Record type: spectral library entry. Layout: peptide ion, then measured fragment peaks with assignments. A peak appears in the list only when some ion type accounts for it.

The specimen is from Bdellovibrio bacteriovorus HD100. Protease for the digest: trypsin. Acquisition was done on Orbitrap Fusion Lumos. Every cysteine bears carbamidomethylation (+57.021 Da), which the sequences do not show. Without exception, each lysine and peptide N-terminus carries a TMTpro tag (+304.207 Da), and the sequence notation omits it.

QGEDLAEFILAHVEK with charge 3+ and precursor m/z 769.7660
```
  110.071 <268> = imm(H)
  120.080 <297> = imm(F)
  201.086 <99> = internal AE
  209.102 <85> = internal AH
  209.139 <71> = internal HV-CO
  237.134 <66> = internal HV
  305.213 <56> = intact tag
  322.187 <63> = internal LAH
  408.748 <447> = y4++
  433.273 <130> = b1
  444.267 <123> = y5++
  451.319 <359> = y1
  500.807 <79> = y6++
  562.351 <105> = y2-H2O
  580.361 <1000> = y2
  619.334 <52> = b3
  630.884 <31> = y8++
  679.429 <722> = y3
  734.363 <458> = b4
  816.488 <509> = y4
  847.444 <381> = b5
  887.527 <376> = y5
  918.484 <314> = b6
  1000.609 <214> = y6
  1047.526 <824> = b7
  1113.685 <42> = y7
  1166.603 <44> = a8
  1194.593 <487> = b8
  1307.683 <214> = b9
  1420.763 <89> = b10
  1421.762 <140> = b10 13C
  1491.790 <174> = b11
```
Assignment confidence: high

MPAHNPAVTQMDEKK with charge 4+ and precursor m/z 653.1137
```
  110.071 <419> = imm(H)
  252.109 <68> = internal HN
  268.165 <45> = internal PAV
  283.140 <49> = internal NPA
  305.214 <154> = intact tag
  371.205 <566> = b4++
  408.261 <70> = a1
  428.227 <836> = b5++
  436.255 <422> = b1
  442.314 <90> = y2++
  451.319 <209> = y1
  476.754 <222> = b6++
  506.836 <128> = y3++
  512.272 <210> = b7++
  533.311 <51> = b2
  564.346 <68> = y4++
  576.352 <101> = a3
  604.344 <1000> = b3
  629.872 <166> = y5++
  685.382 <75> = y6-NH3++
  693.898 <107> = y6++
  713.407 <75> = a4
  741.403 <164> = b4
  744.423 <393> = y7++
  793.958 <192> = y8++
  829.477 <96> = y9++
  855.450 <146> = b5
  878.001 <479> = y10++
  935.026 <45> = y11++
```
Assignment confidence: high

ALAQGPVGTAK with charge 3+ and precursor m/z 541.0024
```
  155.081 <152> = internal GP
  200.103 <36> = internal AQ
  254.149 <77> = internal GPV
  305.215 <130> = intact tag
  331.713 <146> = y4-H2O++
  348.258 <64> = a1
  376.253 <277> = b1
  429.774 <57> = y6-H2O++
  438.777 <41> = y6++
  451.321 <781> = y1
  461.343 <45> = a2
  489.337 <522> = b2
  522.358 <382> = y2
  532.379 <43> = a3
  560.374 <552> = b3
  623.407 <252> = y3
  660.436 <84> = a4
  662.418 <279> = y4-H2O
  680.428 <586> = y4
  688.433 <455> = b4
  728.428 <138> = b5-NH3
  745.453 <1000> = b5
  761.486 <49> = y5-H2O
  779.499 <72> = y5
  858.538 <38> = y6-H2O
  876.545 <22> = y6
```
Assignment confidence: high

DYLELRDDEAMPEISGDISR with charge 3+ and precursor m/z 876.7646
```
  227.102 <110> = internal PE
  245.123 <105> = y2-NH3
  357.222 <45> = y3-H2O
  358.207 <55> = y3-NH3
  373.171 <55> = internal ISGD
  375.234 <880> = y3
  385.219 <63> = internal LRD
  420.240 <274> = b1
  487.250 <66> = y9++
  500.247 <49> = internal LRDD
  547.282 <71> = y5
  547.812 <72> = b6++
  583.306 <132> = b2
  599.263 <119> = internal PEISGD
  605.327 <133> = b7++
  634.313 <182> = y6
  662.837 <391> = b8++
  696.389 <185> = b3
  727.359 <152> = b9++
  747.397 <307> = y7
  762.877 <201> = b10++
  797.436 <50> = a4
  825.430 <444> = b4
  828.397 <320> = b11++
  871.091 <193> = prec-NH3+++
  902.429 <550> = y16++
  902.930 <728> = y16++ 13C
  938.509 <104> = b5
  941.444 <203> = b13++
  941.945 <258> = b13++ 13C
  973.493 <661> = y9
  997.986 <105> = b14++
  1104.539 <134> = y10
  1105.021 <499> = y19++
  1105.525 <1000> = y19++ 13C
  1127.525 <236> = b17++
  1128.028 <408> = b17++ 13C
  1175.568 <194> = y11
  1304.612 <362> = y12
  1419.638 <143> = y13
  1534.667 <79> = y14
  1655.802 <65> = b11
```
Assignment confidence: high